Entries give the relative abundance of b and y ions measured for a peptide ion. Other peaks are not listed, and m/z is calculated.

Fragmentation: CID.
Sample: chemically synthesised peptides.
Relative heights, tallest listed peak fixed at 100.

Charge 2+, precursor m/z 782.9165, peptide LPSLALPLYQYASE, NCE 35
mz[235.092]=5 y2
mz[298.176]=2 b3
mz[306.130]=2 y3
mz[411.260]=2 b4
mz[469.193]=7 y4
mz[482.297]=11 b5
mz[595.381]=71 b6
mz[597.251]=12 y5
mz[692.434]=1 b7
mz[760.315]=10 y6
mz[805.518]=11 b8
mz[873.399]=1 y7
mz[968.582]=20 b9
mz[970.452]=100 y8
mz[1083.536]=11 y9
mz[1096.640]=23 b10
mz[1154.573]=3 y10
mz[1259.703]=10 b11
mz[1267.657]=1 y11
mz[1330.741]=26 b12
mz[1354.689]=1 y12
mz[1417.773]=3 b13

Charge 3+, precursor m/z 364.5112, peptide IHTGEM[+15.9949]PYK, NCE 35
mz[147.113]=1 y1
mz[204.118]=5 y3^2
mz[205.113]=1 b4^2
mz[251.150]=3 b2
mz[269.635]=5 b5^2
mz[277.636]=13 y4^2
mz[310.176]=2 y2
mz[342.157]=1 y5^2
mz[343.152]=100 b6^2
mz[352.198]=3 b3
mz[391.679]=1 b7^2
mz[407.229]=51 y3
mz[409.219]=2 b4
mz[421.192]=2 y7^2
mz[473.210]=2 b8^2
mz[489.721]=1 y8^2
mz[538.262]=7 b5
mz[554.264]=3 y4
mz[683.307]=1 y5
mz[685.297]=2 b6
mz[782.350]=1 b7

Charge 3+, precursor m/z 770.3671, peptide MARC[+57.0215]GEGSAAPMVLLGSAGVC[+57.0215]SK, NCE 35
mz[234.145]=3 y2
mz[247.126]=1 y4^2
mz[260.112]=1 b4^2
mz[275.636]=1 y5^2
mz[311.155]=2 y6^2
mz[353.144]=1 b6^2
mz[359.186]=4 b3
mz[383.182]=1 y8^2
mz[394.175]=39 y3
mz[425.171]=1 b8^2
mz[493.244]=34 y4
mz[496.208]=10 b10^2
mz[496.266]=10 y10^2
mz[519.217]=3 b4
mz[544.734]=3 b11^2
mz[545.800]=6 y11^2
mz[550.265]=100 y5
mz[576.238]=3 b5
mz[610.254]=6 b12^2
mz[611.320]=5 y12^2
mz[621.302]=42 y6
mz[659.789]=54 b13^2
mz[659.846]=54 y13^2
mz[695.365]=20 y14^2
mz[705.281]=10 b6
mz[708.334]=59 y7
mz[716.331]=62 b14^2
mz[762.302]=21 b7
mz[765.356]=25 y8
mz[774.400]=1 y16^2
mz[801.383]=48 b16^2
mz[844.899]=35 b17^2
mz[849.334]=2 b8
mz[867.432]=2 y18^2
mz[878.440]=27 y9
mz[880.418]=72 b18^2
mz[908.929]=23 b19^2
mz[920.371]=8 b9
mz[958.463]=72 b20^2
mz[991.408]=37 b10
mz[991.524]=37 y10
mz[1038.478]=42 b21^2
mz[1054.008]=8 y21^2
mz[1081.994]=14 b22^2
mz[1088.461]=2 b11
mz[1089.527]=3 y22^2
mz[1090.593]=11 y11
mz[1219.502]=1 b12
mz[1221.633]=1 y12
mz[1318.570]=9 b13
mz[1318.686]=9 y13
mz[1389.723]=1 y14
mz[1431.654]=1 b14
mz[1759.829]=1 b18

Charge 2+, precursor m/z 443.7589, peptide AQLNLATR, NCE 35
mz[175.119]=2 y1
mz[200.103]=36 b2
mz[276.167]=8 y2
mz[313.187]=14 b3
mz[344.211]=1 y6^2
mz[347.204]=19 y3
mz[408.240]=6 y7^2
mz[427.230]=5 b4
mz[460.288]=8 y4
mz[540.314]=9 b5
mz[574.331]=37 y5
mz[611.351]=4 b6
mz[687.415]=100 y6
mz[712.399]=2 b7
mz[815.473]=1 y7

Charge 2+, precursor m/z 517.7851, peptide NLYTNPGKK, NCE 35
mz[147.113]=1 y1
mz[215.145]=1 y4^2
mz[228.134]=15 b2
mz[272.166]=1 y5^2
mz[275.208]=1 y2
mz[322.690]=1 y6^2
mz[332.229]=1 y3
mz[391.198]=22 b3
mz[404.222]=14 y7^2
mz[429.282]=9 y4
mz[444.732]=1 b8^2
mz[460.764]=14 y8^2
mz[492.245]=4 b4
mz[543.325]=8 y5
mz[606.288]=2 b5
mz[644.373]=44 y6
mz[703.341]=1 b6
mz[760.362]=1 b7
mz[807.436]=100 y7
mz[888.457]=3 b8
mz[920.520]=1 y8

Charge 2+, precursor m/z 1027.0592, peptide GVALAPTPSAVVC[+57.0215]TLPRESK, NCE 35
mz[341.218]=5 b4
mz[363.187]=1 y3
mz[412.255]=10 b5
mz[509.308]=3 b6
mz[519.289]=3 y4
mz[594.824]=2 y10^2
mz[610.356]=4 b7
mz[616.341]=32 y5
mz[630.342]=2 y11^2
mz[673.858]=1 y12^2
mz[707.409]=1 b8
mz[722.385]=31 y13^2
mz[729.425]=10 y6
mz[772.909]=6 y14^2
mz[794.441]=4 b9
mz[821.435]=84 y15^2
mz[830.473]=14 y7
mz[856.954]=39 y16^2
mz[865.478]=2 b10
mz[910.490]=8 b18^2
mz[913.496]=19 y17^2
mz[949.014]=12 y18^2
mz[954.006]=8 b19^2
mz[964.546]=6 b11
mz[990.504]=27 y8
mz[998.548]=11 y19^2
mz[1063.615]=4 b12
mz[1089.572]=17 y9
mz[1188.641]=5 y10
mz[1223.645]=6 b13
mz[1259.678]=8 y11
mz[1324.693]=3 b14
mz[1346.710]=4 y12
mz[1437.777]=9 b15
mz[1443.762]=47 y13
mz[1534.830]=1 b16
mz[1544.810]=8 y14
mz[1641.863]=100 y15
mz[1690.931]=1 b17
mz[1712.900]=13 y16
mz[1819.974]=3 b18
mz[1897.021]=1 y18
mz[1907.005]=2 b19

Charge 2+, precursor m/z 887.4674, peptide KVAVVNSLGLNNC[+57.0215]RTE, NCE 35
mz[249.108]=1 y2
mz[299.208]=4 b3
mz[398.276]=9 b4
mz[405.209]=5 y3
mz[406.255]=1 b8^2
mz[482.219]=1 y8^2
mz[491.308]=1 b10^2
mz[497.345]=13 b5
mz[538.761]=1 y9^2
mz[548.330]=1 b11^2
mz[565.240]=11 y4
mz[582.277]=2 y10^2
mz[605.351]=1 b12^2
mz[611.388]=6 b6
mz[639.299]=1 y11^2
mz[679.283]=17 y5
mz[685.366]=1 b13^2
mz[688.833]=2 y12^2
mz[698.420]=6 b7
mz[738.367]=1 y13^2
mz[763.417]=18 b14^2
mz[773.886]=2 y14^2
mz[793.326]=44 y6
mz[811.504]=26 b8
mz[813.941]=26 b15^2
mz[823.420]=9 y15^2
mz[868.525]=5 b9
mz[906.410]=17 y7
mz[963.431]=100 y8
mz[981.609]=15 b10
mz[1076.515]=32 y9
mz[1095.652]=7 b11
mz[1163.547]=37 y10
mz[1209.695]=5 b12
mz[1277.590]=60 y11
mz[1369.726]=2 b13
mz[1376.659]=47 y12
mz[1475.727]=14 y13
mz[1525.827]=1 b14
mz[1546.764]=19 y14
mz[1626.874]=1 b15
mz[1645.833]=5 y15

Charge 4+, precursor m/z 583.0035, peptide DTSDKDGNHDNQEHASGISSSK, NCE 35
mz[217.082]=6 b2
mz[234.145]=1 y2
mz[261.150]=1 y5^2
mz[274.122]=1 b5^2
mz[291.819]=1 y9^3
mz[304.114]=1 b3
mz[321.177]=2 y3
mz[324.134]=1 b9^3
mz[331.635]=1 b6^2
mz[333.177]=1 y7^2
mz[360.146]=1 b7^2
mz[368.695]=1 y8^2
mz[400.490]=1 b11^3
mz[408.209]=7 y4
mz[415.534]=1 y12^3
mz[417.167]=1 b8^2
mz[419.141]=4 b4
mz[437.225]=11 y9^2
mz[443.176]=1 b12^3
mz[453.876]=1 y13^3
mz[485.697]=7 b9^2
mz[486.191]=7 b13^3
mz[499.562]=17 y14^3
mz[521.293]=4 y5
mz[537.577]=1 y15^3
mz[543.210]=17 b10^2
mz[547.236]=5 b5
mz[555.556]=26 b15^3
mz[556.584]=95 y16^3
mz[565.775]=9 y11^2
mz[578.314]=4 y6
mz[594.926]=5 y17^3
mz[603.574]=7 b17^3
mz[622.797]=23 y12^2
mz[637.624]=1 y18^3
mz[641.268]=3 b18^3
mz[662.263]=27 b6
mz[664.261]=9 b12^2
mz[665.346]=41 y7
mz[670.279]=9 b19^3
mz[675.967]=11 y19^3
mz[680.310]=25 y13^2
mz[699.290]=35 b20^3
mz[704.977]=100 y20^3
mz[719.284]=4 b7
mz[728.782]=20 b13^2
mz[736.384]=30 y8
mz[738.660]=4 y21^3
mz[748.840]=5 y14^2
mz[797.312]=8 b14^2
mz[805.861]=1 y15^2
mz[832.830]=1 b15^2
mz[833.327]=4 b8
mz[834.372]=6 y16^2
mz[873.442]=4 y9
mz[876.346]=1 b16^2
mz[891.885]=6 y17^2
mz[904.857]=2 b17^2
mz[961.399]=1 b18^2
mz[1002.485]=1 y10
mz[1004.915]=1 b19^2
mz[1048.431]=1 b20^2
mz[1085.413]=1 b10
mz[1130.544]=1 y11
mz[1244.587]=1 y12
mz[1327.515]=1 b12
mz[1456.557]=1 b13

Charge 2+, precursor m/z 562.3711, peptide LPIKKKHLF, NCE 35
mz[166.086]=1 y1
mz[211.144]=7 b2
mz[226.665]=1 b4^2
mz[272.666]=1 y4^2
mz[279.170]=8 y2
mz[324.228]=6 b3
mz[336.713]=1 y5^2
mz[354.760]=1 b6^2
mz[400.761]=4 y6^2
mz[416.229]=20 y3
mz[423.290]=39 b7^2
mz[452.323]=9 b4
mz[457.303]=11 y7^2
mz[479.832]=100 b8^2
mz[505.829]=87 y8^2
mz[544.324]=38 y4
mz[580.418]=8 b5
mz[672.419]=18 y5
mz[708.513]=18 b6
mz[800.514]=19 y6
mz[845.572]=4 b7
mz[913.598]=16 y7
mz[958.656]=1 b8
mz[1010.651]=2 y8

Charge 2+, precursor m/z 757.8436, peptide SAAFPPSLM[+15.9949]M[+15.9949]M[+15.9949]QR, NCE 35
mz[230.114]=2 b3
mz[303.178]=1 y2
mz[377.182]=3 b4
mz[429.188]=1 y6^2
mz[450.213]=1 y3
mz[474.235]=1 b5
mz[521.230]=2 y8^2
mz[569.756]=100 y9^2
mz[571.287]=1 b6
mz[597.248]=1 y4
mz[643.291]=15 y10^2
mz[658.320]=3 b7
mz[678.809]=3 y11^2
mz[714.328]=3 y12^2
mz[744.284]=2 y5
mz[771.404]=1 b8
mz[857.368]=1 y6
mz[918.439]=1 b9
mz[944.400]=1 y7
mz[1041.453]=5 y8
mz[1065.474]=1 b10
mz[1138.505]=34 y9
mz[1212.510]=1 b11
mz[1285.574]=1 y10
mz[1340.568]=1 b12
mz[1427.648]=1 y12

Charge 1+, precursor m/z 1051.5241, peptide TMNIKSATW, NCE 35
mz[306.145]=1 y2
mz[347.138]=21 b3
mz[377.182]=1 y3
mz[460.222]=39 b4
mz[464.214]=1 y4
mz[588.317]=9 b5
mz[592.309]=32 y5
mz[675.349]=35 b6
mz[705.393]=12 y6
mz[746.387]=71 b7
mz[819.436]=19 y7
mz[847.434]=100 b8
mz[950.476]=1 y8